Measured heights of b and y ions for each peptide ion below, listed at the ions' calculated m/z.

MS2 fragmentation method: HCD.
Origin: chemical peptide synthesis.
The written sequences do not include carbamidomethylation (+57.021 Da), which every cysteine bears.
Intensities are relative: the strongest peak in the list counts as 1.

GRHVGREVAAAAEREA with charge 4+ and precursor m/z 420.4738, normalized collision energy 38
176.098=0.030 "b(3)++"
214.130=0.170 "b(2)+"
264.812=0.220 "b(7)+++"
297.835=0.070 "b(8)+++"
321.514=0.110 "b(9)+++"
332.194=0.160 "b(6)++"
345.193=0.040 "b(10)+++"
351.189=0.160 "b(3)+"
375.199=0.270 "y(3)+"
396.715=0.630 "b(7)++"
446.249=0.590 "b(8)++"
450.257=0.060 "b(4)+"
481.768=0.870 "b(9)++"
504.241=0.540 "y(4)+"
507.279=0.090 "b(5)+"
517.286=0.720 "b(10)++"
552.805=0.210 "b(11)++"
575.278=1.000 "y(5)+"
588.323=0.030 "b(12)++"
615.315=0.040 "y(12)++"
646.315=0.570 "y(6)+"
664.849=0.040 "y(13)++"
717.353=0.200 "y(7)+"

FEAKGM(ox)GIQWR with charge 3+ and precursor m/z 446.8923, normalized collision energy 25
175.119=0.040 "y(1)+"
277.118=0.170 "b(2)+"
361.198=0.080 "y(2)+"
369.168=0.020 "b(7)++"
489.257=0.290 "y(3)+"
496.261=0.100 "y(8)++"
531.779=1.000 "y(9)++"
596.301=0.490 "y(10)++"
602.341=0.010 "y(4)+"
659.362=0.070 "y(5)+"
737.329=0.050 "b(7)+"
806.398=0.020 "y(6)+"
850.413=0.020 "b(8)+"
863.419=0.140 "y(7)+"

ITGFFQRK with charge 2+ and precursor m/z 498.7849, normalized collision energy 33
147.113=0.080 "y(1)+"
215.139=0.190 "b(2)+"
272.160=0.020 "b(3)+"
289.674=0.050 "y(4)++"
303.214=0.040 "y(2)+"
363.208=0.140 "y(5)++"
391.719=0.270 "y(6)++"
431.272=0.120 "y(3)+"
442.243=0.570 "y(7)++"
578.341=0.410 "y(4)+"
725.409=0.150 "y(5)+"
782.431=1.000 "y(6)+"
850.457=0.010 "b(7)+"
883.478=0.670 "y(7)+"

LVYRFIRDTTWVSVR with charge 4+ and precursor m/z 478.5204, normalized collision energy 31
175.119=0.240 "y(1)+"
181.113=0.020 "y(3)++"
213.160=0.060 "b(2)+"
230.648=0.030 "y(4)++"
274.187=0.100 "y(2)+"
323.687=0.010 "y(5)++"
361.219=1.000 "y(3)+"
460.288=0.420 "y(4)+"
474.793=0.020 "b(7)++"
532.306=0.070 "b(8)++"
566.974=0.580 "y(13)+++"
582.830=0.060 "b(9)++"
599.997=0.440 "y(14)+++"
633.354=0.340 "b(10)++"
646.367=0.060 "y(5)+"
690.375=0.050 "y(11)++"
726.393=0.270 "b(11)++"
775.928=0.020 "b(12)++"

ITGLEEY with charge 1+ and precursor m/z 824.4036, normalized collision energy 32
182.081=0.917 "y(1)+"
215.139=0.600 "b(2)+"
272.160=1.000 "b(3)+"
311.124=0.167 "y(2)+"
385.245=0.317 "b(4)+"
440.166=0.100 "y(3)+"
514.287=0.333 "b(5)+"
643.330=0.167 "b(6)+"

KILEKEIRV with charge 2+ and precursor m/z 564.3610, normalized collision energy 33
242.186=0.070 "b(2)+"
274.187=0.020 "y(2)+"
322.708=0.030 "y(5)++"
355.270=0.040 "b(3)+"
371.229=0.010 "b(6)++"
387.271=0.170 "y(3)+"
443.771=0.140 "y(7)++"
484.313=0.030 "b(4)+"
500.314=0.100 "y(8)++"
505.821=0.030 "b(8)++"
516.314=0.120 "y(4)+"
612.408=0.020 "b(5)+"
644.409=0.270 "y(5)+"
741.451=0.030 "b(6)+"
773.452=0.360 "y(6)+"
854.535=0.010 "b(7)+"
886.536=1.000 "y(7)+"
999.620=0.290 "y(8)+"

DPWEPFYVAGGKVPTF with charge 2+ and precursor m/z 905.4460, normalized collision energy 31
166.086=0.020 "y(1)+"
213.087=0.340 "b(2)+"
267.134=0.180 "y(2)+"
364.187=1.000 "y(3)+"
399.166=0.820 "b(3)+"
463.255=0.100 "y(4)+"
528.209=0.810 "b(4)+"
591.350=0.040 "y(5)+"
625.262=0.040 "b(5)+"
641.845=0.080 "y(12)++"
648.372=0.060 "y(6)+"
705.393=0.150 "y(7)+"
772.330=0.040 "b(6)+"
776.430=0.210 "y(8)+"
875.499=0.100 "y(9)+"
935.393=0.100 "b(7)+"
1034.462=0.120 "b(8)+"
1038.562=0.100 "y(10)+"
1105.499=0.060 "b(9)+"
1185.630=0.030 "y(11)+"
1219.542=0.050 "b(11)+"
1282.683=0.470 "y(12)+"
1411.726=0.030 "y(13)+"
1446.705=0.150 "b(13)+"